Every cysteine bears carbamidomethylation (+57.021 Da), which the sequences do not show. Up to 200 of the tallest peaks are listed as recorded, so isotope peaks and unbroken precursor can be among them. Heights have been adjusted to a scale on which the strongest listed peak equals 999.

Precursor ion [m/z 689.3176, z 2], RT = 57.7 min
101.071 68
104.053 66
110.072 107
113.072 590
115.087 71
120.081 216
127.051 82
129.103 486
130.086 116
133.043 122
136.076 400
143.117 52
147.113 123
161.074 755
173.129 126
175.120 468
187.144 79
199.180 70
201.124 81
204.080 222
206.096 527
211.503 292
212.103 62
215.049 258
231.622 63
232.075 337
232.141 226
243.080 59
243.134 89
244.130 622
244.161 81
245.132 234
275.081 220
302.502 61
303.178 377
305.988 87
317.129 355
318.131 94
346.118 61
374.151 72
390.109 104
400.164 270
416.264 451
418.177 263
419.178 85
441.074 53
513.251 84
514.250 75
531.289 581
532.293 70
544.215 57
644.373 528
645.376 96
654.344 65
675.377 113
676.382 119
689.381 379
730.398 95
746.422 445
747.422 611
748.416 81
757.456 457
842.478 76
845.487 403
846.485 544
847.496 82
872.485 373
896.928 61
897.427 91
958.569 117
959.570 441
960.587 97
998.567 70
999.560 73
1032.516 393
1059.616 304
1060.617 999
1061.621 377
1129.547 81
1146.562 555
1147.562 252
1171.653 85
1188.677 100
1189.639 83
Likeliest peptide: ACNCDLIDIAGR
Match probability: 0.99
Modifications: only the fixed ones | Monoisotopic mass: 1376.6177 Da | Intensity explained: 30% | Cleavages seen: 10 of 11 | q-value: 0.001 | Species: Clostridioides difficile | Residues whose order the peaks leave open: A1-C2
Assignments: 531.289 y5, 1146.562 y10, 644.373 y6, 175.120 y1, 757.456 y7, 416.264 y4, 1032.516 y9, 303.178 y3, 872.485 y8, 232.075 b2, 1147.562 y10 13C, 232.141 y2, 204.080 a2, 133.043 immonium C(cam), 390.109 int(NCD), 645.376 y6 13C, 532.293 y5 13C, 346.118 b3

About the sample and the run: Sample origin: Clostridioides difficile 630. Conditions of this sample: strain: 630; material: spores; extract: total spore proteins, urea 8 M. Enzyme used for proteolysis: trypsin. Measured on Q Exactive HF (HCD).